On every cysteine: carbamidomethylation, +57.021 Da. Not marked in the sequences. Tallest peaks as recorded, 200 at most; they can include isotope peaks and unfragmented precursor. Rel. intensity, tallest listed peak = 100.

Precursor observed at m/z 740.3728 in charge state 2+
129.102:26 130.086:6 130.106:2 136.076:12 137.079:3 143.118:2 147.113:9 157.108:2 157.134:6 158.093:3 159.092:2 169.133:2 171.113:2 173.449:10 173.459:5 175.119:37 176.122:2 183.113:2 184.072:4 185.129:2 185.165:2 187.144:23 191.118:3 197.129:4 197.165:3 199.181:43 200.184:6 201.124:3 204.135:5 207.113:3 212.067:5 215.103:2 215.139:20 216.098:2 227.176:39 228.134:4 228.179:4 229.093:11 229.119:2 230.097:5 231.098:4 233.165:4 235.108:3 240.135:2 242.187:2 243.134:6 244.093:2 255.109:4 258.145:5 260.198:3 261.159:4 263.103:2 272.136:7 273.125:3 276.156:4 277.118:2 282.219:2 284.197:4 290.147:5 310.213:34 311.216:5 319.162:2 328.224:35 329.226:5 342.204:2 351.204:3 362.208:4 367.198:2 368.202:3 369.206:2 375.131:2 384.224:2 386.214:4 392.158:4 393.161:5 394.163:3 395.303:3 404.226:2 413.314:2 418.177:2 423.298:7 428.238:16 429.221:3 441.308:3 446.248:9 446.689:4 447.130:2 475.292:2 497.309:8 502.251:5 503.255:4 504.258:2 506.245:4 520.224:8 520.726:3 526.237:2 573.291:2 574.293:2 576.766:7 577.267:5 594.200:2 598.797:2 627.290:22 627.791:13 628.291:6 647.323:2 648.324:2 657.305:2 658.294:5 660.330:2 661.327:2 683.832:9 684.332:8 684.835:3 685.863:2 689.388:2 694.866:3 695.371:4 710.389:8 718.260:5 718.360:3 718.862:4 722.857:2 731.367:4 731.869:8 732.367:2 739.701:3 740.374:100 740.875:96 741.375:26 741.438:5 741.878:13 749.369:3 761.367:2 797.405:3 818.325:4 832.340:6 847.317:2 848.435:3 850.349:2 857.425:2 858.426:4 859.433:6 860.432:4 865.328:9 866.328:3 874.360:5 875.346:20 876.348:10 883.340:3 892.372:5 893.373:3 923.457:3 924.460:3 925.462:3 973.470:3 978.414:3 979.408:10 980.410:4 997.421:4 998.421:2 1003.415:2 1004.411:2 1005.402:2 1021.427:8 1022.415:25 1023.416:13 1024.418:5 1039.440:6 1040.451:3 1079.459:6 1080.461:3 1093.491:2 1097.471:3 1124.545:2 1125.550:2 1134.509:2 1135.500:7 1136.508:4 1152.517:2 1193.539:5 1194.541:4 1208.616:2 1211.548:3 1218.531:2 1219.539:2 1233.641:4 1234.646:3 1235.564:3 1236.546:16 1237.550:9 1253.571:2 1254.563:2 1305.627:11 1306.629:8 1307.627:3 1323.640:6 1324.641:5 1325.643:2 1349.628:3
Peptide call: IITIFGCGGDRDR (prob. 99%)
Modifications: only the fixed ones
Precursor mass error: +0.7 ppm
Explained intensity: 64%
Backbone bonds with an ion: 9 of 12
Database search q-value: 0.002
Protein: UDP-N-acetylmuramoyl-L-alanyl-D-glutamate--2,6-diaminopimelate ligase (murE, Q8R635)
Position in protein: 364-376
Order not fixed by the main ion series: C7-D10
Peaks accounted for:
157.108,y1-H2O
158.093,y1-NH3
175.119,y1
176.122,y1 isotope
187.144,int IT-CO
197.129,int IT-H2O
199.181,a2
200.184,a2 isotope
215.139,int IT
227.176,b2
228.179,b2 isotope
233.165,int IF-CO
261.159,int IF
272.136,y2-H2O
290.147,y2
310.213,b3-H2O
311.216,b3-H2O isotope
328.224,b3
329.226,b3 isotope
362.208,int TIF
413.314,a4
418.177,y7++
423.298,b4-H2O
428.238,y3-H2O
429.221,y3-NH3
441.308,b4
446.248,y3
446.689,y8++
475.292,int ITIF
520.224,y9++
520.726,y9++ isotope
576.766,y10++
577.267,y10++ isotope
627.290,y11++
627.791,y11++ isotope
628.291,y11++ 2nd isotope
657.305,y6-H2O
658.294,y6-NH3
683.832,y12++
684.332,y12++ isotope
684.835,y12++ 2nd isotope
731.367,p-H2O++
740.374,p++
740.875,p++ isotope
741.375,p++ 2nd isotope
741.878,p++ 3rd isotope
818.325,y7-NH3
874.360,y8-H2O
875.346,y8-NH3
876.348,y8-NH3 isotope
892.372,y8
893.373,y8 isotope
1021.427,y9-H2O
1022.415,y9-NH3
1023.416,y9-NH3 isotope
1024.418,y9-NH3 2nd isotope
1039.440,y9
1040.451,y9 isotope
1134.509,y10-H2O
1135.500,y10-NH3
1136.508,y10-NH3 isotope
1152.517,y10
1235.564,y11-H2O
1236.546,y11-NH3
1237.550,y11-NH3 isotope
1253.571,y11
1305.627,b12
1306.629,b12 isotope
1307.627,b12 2nd isotope
1349.628,y12-NH3

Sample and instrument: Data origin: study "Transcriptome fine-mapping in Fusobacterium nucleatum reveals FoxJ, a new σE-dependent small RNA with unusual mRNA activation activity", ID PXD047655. The biological source of the sample is Fusobacterium nucleatum subsp. nucleatum ATCC 23726. Sample details: strain: ATCC 23726; material: cells; genome: NZ_CP028109.1. Proteins were subjected to digestion with trypsin. Setup: Orbitrap Fusion, HCD.